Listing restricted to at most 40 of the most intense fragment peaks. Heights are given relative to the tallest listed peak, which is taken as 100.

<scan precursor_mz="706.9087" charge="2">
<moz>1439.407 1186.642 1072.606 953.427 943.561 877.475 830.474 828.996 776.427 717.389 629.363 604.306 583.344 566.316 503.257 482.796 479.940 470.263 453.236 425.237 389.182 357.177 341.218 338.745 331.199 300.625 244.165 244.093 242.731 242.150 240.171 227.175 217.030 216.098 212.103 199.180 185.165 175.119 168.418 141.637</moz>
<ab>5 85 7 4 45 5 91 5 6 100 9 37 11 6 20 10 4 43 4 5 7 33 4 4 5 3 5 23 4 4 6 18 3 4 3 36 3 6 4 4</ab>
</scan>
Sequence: IINELILTAQER
Certainty: 99%
Competing matches: none in contention
Modifications: none
Error: -0.4 ppm
Share of listed intensity explained: 84%
Cleavages seen: 8 of 11
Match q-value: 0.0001
Fragment annotation:
m/z 175.119: y1 +R
m/z 503.257: y4 +AQE
m/z 604.306: y5 +T
m/z 717.389: y6 +L
m/z 830.474: y7 +I
m/z 943.561: y8 +L
m/z 1072.606: y9 +E
m/z 1186.642: y10 +N
m/z 227.175: b2 +II
m/z 341.218: b3 +N
m/z 470.263: b4 +E
m/z 583.344: b5 +L
m/z 453.236: b4-NH3
m/z 566.316: b5-NH3
m/z 199.180: a2
m/z 216.098: int NE-CO
m/z 244.093: int NE
m/z 357.177: int INE

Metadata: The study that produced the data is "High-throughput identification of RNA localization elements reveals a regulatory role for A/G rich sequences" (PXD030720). The sample derives from Mus musculus. The sample: material: RNA pull-down eluate from differentiated neuronal cell lysate; extract: desthiobiotinylated RNA affinity purification. Digest: trypsin. Instrument = Q Exactive HF. Fragments with a clear isotope pattern were recalculated as singly charged ions.